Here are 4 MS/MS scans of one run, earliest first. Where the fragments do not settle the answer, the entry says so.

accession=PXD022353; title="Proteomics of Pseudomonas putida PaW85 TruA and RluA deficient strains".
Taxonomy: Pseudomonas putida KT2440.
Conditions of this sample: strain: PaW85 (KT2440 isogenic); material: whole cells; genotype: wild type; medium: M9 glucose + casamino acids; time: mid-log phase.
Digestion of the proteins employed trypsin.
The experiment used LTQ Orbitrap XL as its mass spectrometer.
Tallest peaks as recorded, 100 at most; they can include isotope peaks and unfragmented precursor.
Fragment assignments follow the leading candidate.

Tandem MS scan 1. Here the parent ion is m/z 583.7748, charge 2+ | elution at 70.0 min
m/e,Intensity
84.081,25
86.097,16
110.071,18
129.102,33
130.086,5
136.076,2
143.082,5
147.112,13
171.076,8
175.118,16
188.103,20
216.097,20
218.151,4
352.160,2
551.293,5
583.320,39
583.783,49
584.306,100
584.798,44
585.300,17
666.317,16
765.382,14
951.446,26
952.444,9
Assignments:
m/z 175.118: y1
m/z 551.293: y5
m/z 666.317: y6
m/z 765.382: y7
m/z 951.446: y9
m/z 216.097: b2
m/z 188.103: a2
m/z 952.444: y9+i
Rank 1: NTGEVDTFGAR
Conf.: 95%
Alternative assignments: none
PTMs: none; Molecular formula: C48H75N15O19; Intensity explained: 25%; Species: Pseudomonas putida

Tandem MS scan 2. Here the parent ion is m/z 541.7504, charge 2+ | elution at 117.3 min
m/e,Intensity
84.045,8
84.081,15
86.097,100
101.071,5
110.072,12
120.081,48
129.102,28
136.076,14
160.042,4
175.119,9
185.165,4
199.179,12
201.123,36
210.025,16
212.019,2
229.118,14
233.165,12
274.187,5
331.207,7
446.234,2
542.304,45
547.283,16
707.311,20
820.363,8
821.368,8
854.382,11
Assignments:
m/z 175.119: y1
m/z 707.311: y6
m/z 854.382: y7
m/z 229.118: b2
m/z 201.123: a2
m/z 84.045: imm(E-H2O)
m/z 120.081: imm(F)
Rank 1: EVFAETC(+57.02)AR
Conf.: 65%
Alternative assignments: none

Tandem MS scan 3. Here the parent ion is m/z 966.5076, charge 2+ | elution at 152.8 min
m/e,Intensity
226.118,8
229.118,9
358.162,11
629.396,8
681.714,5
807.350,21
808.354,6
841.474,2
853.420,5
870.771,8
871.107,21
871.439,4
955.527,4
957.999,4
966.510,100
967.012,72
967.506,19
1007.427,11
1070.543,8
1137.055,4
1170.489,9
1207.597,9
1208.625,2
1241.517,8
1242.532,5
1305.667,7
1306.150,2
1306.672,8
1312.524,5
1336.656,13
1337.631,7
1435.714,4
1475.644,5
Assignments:
m/z 629.396: y5
m/z 841.474: y7
m/z 955.527: y8
m/z 1070.543: y9
m/z 1207.597: y10
m/z 1336.656: y11
m/z 1435.714: y12
m/z 853.420: y15^2
m/z 957.999: parent-NH3^2
m/z 966.510: parent^2
m/z 967.012: parent^2+i
m/z 967.506: parent^2+2i
Rank 1: LLAQAVEHDNPDLVLER
Conf.: 90%
Alternative assignments: none
PTMs: none; Molecular formula: C84H138N24O28; Intensity explained: 60%; Species: Pseudomonas putida
Likely co-fragmented peptide: LDEVYAAYAEPDADFDK (2+, m/z 966.43): b2 229.118, b3 358.162, y7 807.350, y9 1007.427, y10 1170.489

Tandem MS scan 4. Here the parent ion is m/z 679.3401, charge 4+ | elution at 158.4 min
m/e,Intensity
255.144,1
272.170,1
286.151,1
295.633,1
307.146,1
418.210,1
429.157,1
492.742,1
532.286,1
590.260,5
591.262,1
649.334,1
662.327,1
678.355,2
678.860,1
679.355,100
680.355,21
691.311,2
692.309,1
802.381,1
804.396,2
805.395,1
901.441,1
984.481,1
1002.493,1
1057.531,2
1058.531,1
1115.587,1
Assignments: none
Rank 1: no confident match